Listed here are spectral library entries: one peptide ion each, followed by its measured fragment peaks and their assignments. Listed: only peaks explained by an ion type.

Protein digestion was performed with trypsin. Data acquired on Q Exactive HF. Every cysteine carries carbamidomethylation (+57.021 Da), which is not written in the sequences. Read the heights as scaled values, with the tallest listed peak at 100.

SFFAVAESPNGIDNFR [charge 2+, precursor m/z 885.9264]
'171.1119','9' [int. AV] '175.1187','17' [y1] '185.0911','8' [int. SP] '201.0867','13' [int. AE] '201.1227','25' [int. ID-CO]
'207.1116','48' [a2] '212.1031','9' [int. PN] '219.1120','36' [int. FA] '229.1174','16' [int. ID] '235.1074','75' [b2]
'295.1442','9' [int. FF] '364.1638','10' [b3-H2O] '366.1798','11' [int. FFA] '382.1743','73' [b3] '435.2068','23' [b4-H2O]
'436.2311','63' [y3] '453.2119','39' [b4] '551.2576','10' [y4] '932.4637','74' [y8] '1019.4806','65' [y9]
'1148.5365','52' [y10] '1219.5690','100' [y11] '1318.6262','33' [y12]
Confidence in the match: confident

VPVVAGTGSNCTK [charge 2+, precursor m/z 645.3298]
'129.1027','21' [y1-H2O] '147.1124','7' [y1] '169.1334','67' [a2] '197.1286','100' [b2] '270.1797','4' [int. VVA]
'296.1970','61' [b3] '362.1071','4' [int. SNC] '395.2654','7' [b4] '408.1928','6' [y3] '522.2305','5' [y4]
'666.2850','8' [y6] '767.3338','6' [y7] '806.3550','5' [y8-H2O] '824.3590','45' [y8] '895.3931','44' [y9]
'994.4661','44' [y10] '1093.5283','14' [y11]
Confidence in the match: confident